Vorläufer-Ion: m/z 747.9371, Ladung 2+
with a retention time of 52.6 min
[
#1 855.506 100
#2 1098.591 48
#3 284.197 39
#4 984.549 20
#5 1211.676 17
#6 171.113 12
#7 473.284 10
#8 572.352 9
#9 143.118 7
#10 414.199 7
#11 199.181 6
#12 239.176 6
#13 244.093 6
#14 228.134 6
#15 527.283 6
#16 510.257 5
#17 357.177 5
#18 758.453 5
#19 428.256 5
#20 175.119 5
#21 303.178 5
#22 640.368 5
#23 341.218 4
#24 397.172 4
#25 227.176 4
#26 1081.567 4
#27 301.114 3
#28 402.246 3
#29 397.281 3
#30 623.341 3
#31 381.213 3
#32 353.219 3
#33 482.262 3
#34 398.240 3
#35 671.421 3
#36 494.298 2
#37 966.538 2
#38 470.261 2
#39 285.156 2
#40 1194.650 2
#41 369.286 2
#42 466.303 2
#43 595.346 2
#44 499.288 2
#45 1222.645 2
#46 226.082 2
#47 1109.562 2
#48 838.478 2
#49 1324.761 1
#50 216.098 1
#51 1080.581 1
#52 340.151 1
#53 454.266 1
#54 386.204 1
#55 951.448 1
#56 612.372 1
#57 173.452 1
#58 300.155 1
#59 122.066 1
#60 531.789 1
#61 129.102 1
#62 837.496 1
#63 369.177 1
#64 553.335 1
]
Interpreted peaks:
175.119: y1
303.178: y2
402.246: y3
473.284: y4
572.352: y5
671.421: y6
758.453: y7
855.506: y8
428.256: y8^2
984.549: y9
1098.591: y10
1211.676: y11
1324.761: y12
171.113: b2
284.197: b3
397.281: b4
640.368: b6
837.496: y8-H2O
838.478: y8-NH3
966.538: y9-H2O
1080.581: y10-H2O
1081.567: y10-NH3
1194.650: y11-NH3
494.298: b5-NH3
623.341: b6-NH3
143.118: a2
369.286: a4
612.372: a6
199.181: internal II-CO
216.098: internal NE-CO
226.082: internal NE-H2O
227.176: internal II
228.134: internal IN
244.093: internal NE
341.218: internal IIN
357.177: internal INE
398.240: internal VAVQ
454.266: internal PSVVA
470.261: internal IINE
553.335: internal PSVVAV
Potential peptides:
#1 GIIINEPSVVAVQR | very high
Mods: none | Formula: C66H115N19O20 | Monoisotopic mass: 1493.8566 Da | Mass error: +2.1 ppm | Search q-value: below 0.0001 | Protein: Cell shape-determining protein MreB (mreB1, A0AA86DYD0) | Protein positions: 31-44 | Organism: Sulfurospirillum multivorans | Neutral mass: 1493.860 Da | Residues the ladder does not order: G1-I2

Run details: The study covers Sulfurospirillum multivorans and Sulfurospirillum cavolei NBRC 109482. The sample: material: cells; extract: crude extract, short SDS gel cleanup. The sample was digested using trypsin. Spectra from Orbitrap Fusion, fragmentation method HCD.